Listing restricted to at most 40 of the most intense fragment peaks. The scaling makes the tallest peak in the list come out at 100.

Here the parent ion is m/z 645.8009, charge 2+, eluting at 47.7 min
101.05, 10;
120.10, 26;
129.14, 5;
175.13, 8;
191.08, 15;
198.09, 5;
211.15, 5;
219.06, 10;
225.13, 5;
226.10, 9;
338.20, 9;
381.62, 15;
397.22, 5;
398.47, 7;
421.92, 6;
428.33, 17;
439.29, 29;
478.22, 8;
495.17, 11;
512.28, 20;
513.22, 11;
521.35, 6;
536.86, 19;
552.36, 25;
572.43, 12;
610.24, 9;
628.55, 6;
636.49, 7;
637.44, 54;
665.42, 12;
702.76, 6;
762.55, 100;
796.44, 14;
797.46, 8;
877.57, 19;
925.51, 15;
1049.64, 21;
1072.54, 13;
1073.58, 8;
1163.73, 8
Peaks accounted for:
521.35	y4
636.49	y5
796.44	y6
925.51	y7
1072.54	y8
536.86	y8++
572.43	y9++
219.06	b2
495.17	b4
129.14	y1-H2O
478.22	b4-NH3
191.08	a2
338.20	a3
797.46	y6 isotope
1073.58	y8 isotope
Plausible peptides:
#1 FAFEC[+57.0215]DAFRK (confidence 0.99)
Mods: carbamidomethylation on C5; Molecular formula: C59H83N15O16S; Calculated mass: 1289.5863 Da; Precursor mass error: +0.7 ppm; Backbone bonds with an ion: 6 of 9; From protein: B-box zinc finger domain-containing protein (TGME49_299190, A0A125YX97); Protein positions: 550-559; Observed mass: 1289.587 Da; Order taken from the database: A7-K10

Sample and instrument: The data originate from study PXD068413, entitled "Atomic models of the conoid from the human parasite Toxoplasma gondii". Species: Toxoplasma gondii. enzyme=trypsin. The mass spectrometer used for acquisition was Orbitrap Eclipse. Fragment masses are of low resolution, good to about 0.5 m/z.